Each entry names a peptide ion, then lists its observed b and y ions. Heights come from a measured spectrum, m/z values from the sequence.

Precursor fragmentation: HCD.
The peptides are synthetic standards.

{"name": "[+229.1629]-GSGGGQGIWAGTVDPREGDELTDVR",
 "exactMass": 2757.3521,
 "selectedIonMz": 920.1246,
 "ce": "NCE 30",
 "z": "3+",
 "msms": {"175.1190": [41, "y1"],"274.1874": [326, "y2"],"643.8204": [999, "y11^2"],"730.3681": [20, "b7"],"732.3887": [41, "y6"],"843.4522": [61, "b8"],"1013.9926": [41, "b19^2"],"1029.5315": [20, "b9"],"1100.5686": [20, "b10"],"1243.0933": [224, "b23^2"],"1286.6335": [20, "y11"],"1472.7332": [408, "b14"]}}

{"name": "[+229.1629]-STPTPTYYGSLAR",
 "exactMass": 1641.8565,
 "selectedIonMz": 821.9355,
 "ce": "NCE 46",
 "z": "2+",
 "msms": {"175.1190": [899, "y1"],"246.1561": [120, "y2"],"317.2022": [999, "b1"],"359.2401": [80, "y3"],"418.2499": [589, "b2"],"446.2722": [60, "y4"],"503.2936": [130, "y5"],"616.3503": [509, "b4"],"666.3569": [120, "y6"],"814.4508": [170, "b6"],"829.4203": [100, "y7"],"930.4680": [70, "y8"],"977.5141": [50, "b7"],"1027.5208": [120, "y9"],"1128.5684": [20, "y10"],"1225.6212": [70, "y11"]}}

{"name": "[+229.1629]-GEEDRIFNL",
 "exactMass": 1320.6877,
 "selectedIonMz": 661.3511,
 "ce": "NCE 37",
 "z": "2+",
 "msms": {"132.1019": [112, "y1"],"246.1448": [212, "y2"],"287.1917": [150, "b1"],"408.7061": [999, "b5^2"],"416.2343": [325, "b2"],"465.2481": [125, "b6^2"],"538.7823": [287, "b7^2"],"545.2769": [575, "b3"],"595.8038": [737, "b8^2"],"660.3038": [874, "b4"],"662.3984": [724, "y5"],"777.4254": [400, "y6"],"906.4680": [275, "y7"]}}

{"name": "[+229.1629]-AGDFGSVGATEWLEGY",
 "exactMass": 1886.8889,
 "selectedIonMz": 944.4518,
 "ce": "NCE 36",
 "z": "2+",
 "msms": {"182.0812": [500, "y1"],"239.1026": [230, "y2"],"301.2073": [130, "b1"],"358.2288": [50, "b2"],"368.1452": [80, "y3"],"473.2557": [699, "b3"],"620.3242": [230, "b4"],"677.3456": [340, "b5"],"764.3776": [999, "b6"],"863.4460": [739, "b7"],"920.4675": [639, "b8"],"991.5046": [519, "b9"],"1092.5522": [250, "b10"],"1221.5948": [859, "b11"],"1407.6742": [60, "b12"]}}

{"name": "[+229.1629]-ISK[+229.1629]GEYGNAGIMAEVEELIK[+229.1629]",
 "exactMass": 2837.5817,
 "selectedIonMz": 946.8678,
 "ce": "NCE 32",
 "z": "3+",
 "msms": {"343.2543": [120, "b1"],"376.2757": [869, "y1"],"430.2863": [40, "b2"],"487.3078": [110, "b5^2"],"489.3598": [420, "y2"],"568.8394": [50, "b6^2"],"597.3502": [60, "b7^2"],"602.4438": [280, "y3"],"654.3716": [280, "b8^2"],"689.8902": [230, "b9^2"],"718.4009": [869, "b10^2"],"731.4865": [260, "y4"],"774.9429": [999, "b11^2"],"840.4632": [659, "b12^2"],"860.5291": [410, "y5"],"875.9818": [500, "b13^2"],"940.5031": [739, "b14^2"],"959.5975": [230, "y6"],"990.0372": [270, "b15^2"],"1054.5586": [270, "b16^2"],"1088.6400": [160, "y7"],"1119.0798": [210, "b17^2"],"1159.6771": [200, "y8"],"1175.6218": [140, "b18^2"],"1232.1639": [70, "b19^2"],"1290.7177": [180, "y9"]}}

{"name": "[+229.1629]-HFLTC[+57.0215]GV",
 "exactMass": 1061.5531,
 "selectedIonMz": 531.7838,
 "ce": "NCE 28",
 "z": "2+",
 "msms": {"118.0863": [130, "y1"],"175.1077": [290, "y2"],"335.1384": [919, "y3"],"364.7183": [340, "b4^2"],"367.2291": [430, "b1"],"436.1860": [180, "y4"],"444.7336": [450, "b5^2"],"473.2443": [470, "b6^2"],"514.2975": [679, "b2"],"627.3816": [999, "b3"],"728.4293": [899, "b4"],"888.4599": [180, "b5"],"945.4814": [120, "b6"]}}

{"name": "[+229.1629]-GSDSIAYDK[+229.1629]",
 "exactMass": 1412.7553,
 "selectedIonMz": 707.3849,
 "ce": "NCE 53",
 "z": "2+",
 "msms": {"287.1917": [170, "b1"],"374.2237": [120, "b2"],"376.2757": [300, "y1"],"489.2506": [999, "b3"],"491.3027": [50, "y2"],"576.2827": [390, "b4"],"654.3660": [30, "y3"],"689.3668": [80, "b5"],"725.4031": [20, "y4"],"760.4039": [30, "b6"]}}

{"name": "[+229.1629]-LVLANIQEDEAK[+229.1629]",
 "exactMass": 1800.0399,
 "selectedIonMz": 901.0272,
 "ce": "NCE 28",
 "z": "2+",
 "msms": {"343.2543": [799, "b1"],"376.2757": [440, "y1"],"442.3227": [999, "b2"],"447.3128": [400, "y2"],"555.4067": [699, "b3"],"576.3555": [659, "y3"],"626.4438": [649, "b4"],"691.3824": [220, "y4"],"740.4868": [420, "b5"],"820.4250": [250, "y5"],"853.5709": [450, "b6"],"948.4836": [440, "y6"],"981.6295": [100, "b7"],"1061.5676": [160, "y7"],"1110.6720": [100, "b8"],"1175.6106": [230, "y8"],"1225.6990": [180, "b9"],"1246.6477": [250, "y9"],"1354.7416": [40, "b10"],"1359.7317": [230, "y10"],"1458.8002": [90, "y11"]}}

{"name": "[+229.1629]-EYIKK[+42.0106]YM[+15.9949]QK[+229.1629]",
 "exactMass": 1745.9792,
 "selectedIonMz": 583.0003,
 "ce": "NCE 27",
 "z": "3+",
 "msms": {"252.6708": [30, "y2^2"],"326.1885": [270, "y3^2"],"376.2757": [480, "y1"],"382.2312": [10, "b4^2"],"407.7202": [360, "y4^2"],"467.2840": [410, "b5^2"],"492.7729": [270, "y5^2"],"504.3343": [809, "y2"],"548.8157": [240, "b6^2"],"622.3334": [120, "b7^2"],"651.3697": [999, "y3"],"686.3626": [50, "b8^2"],"763.4551": [320, "b4"],"814.4330": [490, "y4"],"933.5607": [140, "b5"],"984.5386": [90, "y5"],"1096.6240": [40, "b6"]}}